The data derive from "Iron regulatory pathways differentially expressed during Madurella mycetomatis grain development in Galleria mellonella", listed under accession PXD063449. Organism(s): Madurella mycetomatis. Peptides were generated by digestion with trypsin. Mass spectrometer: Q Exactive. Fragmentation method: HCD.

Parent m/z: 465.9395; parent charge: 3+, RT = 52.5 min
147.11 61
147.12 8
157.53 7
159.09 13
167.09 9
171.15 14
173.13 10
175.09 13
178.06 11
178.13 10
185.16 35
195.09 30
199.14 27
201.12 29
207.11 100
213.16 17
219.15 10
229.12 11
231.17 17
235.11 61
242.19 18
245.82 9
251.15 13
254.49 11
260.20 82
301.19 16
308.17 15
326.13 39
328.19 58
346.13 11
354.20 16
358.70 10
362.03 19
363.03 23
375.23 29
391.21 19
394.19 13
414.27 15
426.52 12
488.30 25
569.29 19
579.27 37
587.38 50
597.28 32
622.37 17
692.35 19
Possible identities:
- MGHLGTIVVLDIK (firm)
PTMs: none
Chemical formula: C63H110N16O17S
Precursor mass error: +0.8 ppm
Explained intensity: 43%
Cleavages seen: 7 of 12
Source protein: Eukaryotic translation initiation factor 3 subunit I (TIF34, A0A175VYL3)
Observed mass: 1394.797 Da
Order not fixed by the main ion series: M1-H3, L4-T6, I7-V8
Assignments: y1 (147.11), y2-H2O (242.19), y2 (260.20), internal GHL (308.17), b3 (326.13), internal VLD (328.19), y3 (375.23), y4 (488.30), a6 (569.29), b6-H2O (579.27), y5 (587.38), b6 (597.28), b7-H2O (692.35)